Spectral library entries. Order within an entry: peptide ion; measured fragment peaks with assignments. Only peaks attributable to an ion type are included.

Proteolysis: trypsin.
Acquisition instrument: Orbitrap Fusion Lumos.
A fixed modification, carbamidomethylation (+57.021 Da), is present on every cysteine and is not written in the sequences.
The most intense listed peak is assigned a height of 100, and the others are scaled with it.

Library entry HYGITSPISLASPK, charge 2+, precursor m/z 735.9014
110.071: 100.0 (Imm-H)
129.102: 59.6 (y1-18)
130.086: 38.9 (y1-17)
136.075: 11.5 (Imm-Y)
147.113: 71.4 (y1)
226.154: 5.5 (y2-18)
244.165: 27.6 (y2)
273.134: 62.1 (a2)
301.129: 69.5 (b2)
331.198: 12.1 (y3)
340.141: 9.8 (b3-18)
358.154: 8.1 (b3)
471.234: 8.5 (b4)
602.349: 14.8 (y6)
614.317: 5.2 (b12^2+)
641.302: 8.6 (b6-18)
659.314: 5.9 (b6)
726.895: 7.3 (parent-18^2+)
812.491: 12.1 (y8)
899.515: 5.4 (y9)
938.465: 7.3 (b9-18)
1000.567: 18.0 (y10)
1170.671: 46.3 (y12)
1333.741: 17.7 (y13)
Reliability: 0.99

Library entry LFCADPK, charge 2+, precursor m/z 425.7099
101.107: 1.8 (Imm-K)
120.081: 30.5 (Imm-F)
129.102: 13.4 (y1-18)
130.086: 3.0 (y1-17)
133.043: 9.3 (Imm-C(cam))
147.113: 14.1 (y1)
204.080: 4.7 (internal-CA-28)
226.155: 14.7 (y2-18)
227.138: 1.3 (y2-17)
232.075: 8.2 (internal-CA)
233.164: 30.3 (a2)
244.165: 100.0 (y2)
261.159: 6.1 (b2)
280.110: 1.2 (internal-FC-28)
308.106: 8.7 (internal-FC)
347.101: 28.4 (internal-CAD)
359.191: 1.6 (y3)
379.143: 2.0 (internal-FCA)
421.190: 4.3 (b3)
430.228: 2.7 (y4)
494.169: 10.4 (internal-FCAD)
590.259: 20.9 (y5)
737.327: 12.8 (y6)
Reliability: 0.99

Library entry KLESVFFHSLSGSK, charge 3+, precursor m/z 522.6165
101.107: 7.3 (a1)
110.071: 78.0 (Imm-H)
120.081: 61.0 (Imm-F)
129.102: 97.6 (y1-18)
130.086: 17.2 (y1-17)
147.112: 19.1 (y1)
159.112: 6.1 (internal-SV-28)
187.106: 4.7 (internal-SV)
199.070: 8.3 (internal-ES-18)
215.138: 19.6 (internal-LE-28)
216.134: 3.4 (y2-18)
217.081: 6.8 (internal-ES)
224.176: 4.1 (b2-18)
225.098: 7.1 (internal-HS)
225.121: 5.7 (internal-LE-18)
225.158: 7.5 (b2-17)
234.144: 8.3 (y2)
242.185: 6.5 (b2)
243.133: 17.7 (internal-LE)
291.164: 8.7 (y3)
295.140: 4.9 (internal-FF)
312.154: 5.7 (internal-LES-18)
330.164: 8.7 (internal-LES)
334.176: 6.0 (internal-SVF)
378.196: 21.6 (y4)
431.719: 10.9 (y8^2+)
491.280: 15.0 (y5)
516.943: 15.8 (parent-17^3+)
529.763: 6.2 (b9-17^2+)
538.276: 5.6 (b9^2+)
557.324: 10.9 (b5)
578.315: 77.2 (y6)
629.325: 4.7 (b11-18^2+)
662.837: 16.5 (y12^2+)
687.374: 5.4 (b6-17)
697.360: 10.4 (y7-18)
704.389: 12.1 (b6)
715.371: 100.0 (y7)
833.451: 4.7 (b7-18)
844.432: 4.8 (y8-18)
851.450: 21.4 (b7)
862.439: 41.7 (y8)
991.490: 4.9 (y9-18)
1009.510: 83.8 (y9)
1108.568: 5.3 (y10)
1195.604: 16.3 (y11)
1306.633: 23.5 (y12-18)
1437.717: 30.1 (y13)
1565.831: 42.6 (parent)
Reliability: 0.99

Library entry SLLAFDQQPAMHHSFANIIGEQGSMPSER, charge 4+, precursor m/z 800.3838
101.071: 7.2 (Imm-Q)
102.055: 4.0 (Imm-E)
104.053: 4.6 (Imm-M)
120.081: 4.4 (Imm-F)
159.076: 4.6 (internal-GE-28)
173.128: 45.9 (a2)
175.119: 13.1 (y1)
185.128: 4.5 (internal-LA)
186.087: 2.7 (internal-AN)
187.071: 10.6 (internal-GE)
201.123: 37.5 (b2)
244.093: 2.8 (internal-DQ)
244.627: 9.8 (y4^2+)
257.124: 2.6 (internal-QQ)
287.133: 3.0 (y2-17)
300.154: 2.8 (internal-IGE)
314.207: 31.2 (b3)
315.130: 3.6 (internal-GEQ)
372.152: 3.2 (internal-DQQ)
385.245: 13.3 (b4)
428.211: 3.2 (internal-IGEQ)
447.224: 3.0 (internal-LAFD)
462.199: 3.3 (internal-AFDQ)
471.219: 14.9 (y4-17)
488.245: 88.1 (y4)
519.220: 3.8 (internal-FDQQ)
574.251: 3.6 (internal-PAMHH)
619.285: 20.8 (y5)
647.338: 3.4 (b6)
706.317: 28.1 (y6)
745.324: 7.2 (y7-18)
763.339: 100.0 (y7)
873.387: 15.9 (y8-18)
874.373: 20.3 (y8-17)
891.402: 38.8 (y8)
903.458: 6.1 (b8)
939.934: 3.5 (b17-17^2+)
1020.438: 4.4 (y9)
1059.442: 20.7 (y10-18)
1077.463: 67.5 (y10)
1172.525: 3.4 (y11-18)
1190.541: 5.0 (y11)
1895.880: 79.2 (b17)
1980.975: 17.7 (a18)
1991.926: 3.9 (b18-17)
2008.967: 40.1 (b18)
2279.040: 3.0 (y21-17)
Reliability: 0.99

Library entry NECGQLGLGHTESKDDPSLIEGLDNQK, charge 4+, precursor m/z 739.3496
101.071: 9.7 (Imm-Q)
102.055: 15.9 (Imm-E)
110.071: 6.7 (Imm-H)
129.102: 14.3 (y1-18)
133.043: 54.9 (Imm-C(cam))
147.113: 15.7 (y1)
216.098: 50.7 (a2)
226.082: 29.8 (b2-18)
244.093: 31.8 (b2)
258.143: 9.2 (y2-17)
275.170: 7.7 (y2)
280.167: 10.3 (internal-PSL-18)
298.174: 14.5 (internal-PSL)
346.118: 35.4 (internal-CGQ)
372.185: 7.8 (y3-17)
389.214: 28.5 (y3)
404.123: 16.8 (b3)
504.240: 25.7 (y4)
617.331: 7.7 (y5)
657.316: 8.3 (y6-17)
674.345: 89.3 (y6)
777.394: 38.4 (y14-18^2+)
785.374: 32.6 (y7-18)
803.389: 100.0 (y7)
871.368: 6.8 (b16^2+)
885.436: 9.1 (y16-18^2+)
899.436: 8.9 (y8-17)
916.471: 64.1 (y8)
1029.553: 24.2 (y9)
1116.595: 10.5 (y10)
1213.635: 83.0 (y11)
2082.984: 22.6 (y19)
2236.091: 9.0 (y21-17)
2253.121: 7.3 (y21)
2551.240: 9.3 (y24)
2711.292: 22.4 (y25)
Reliability: 0.99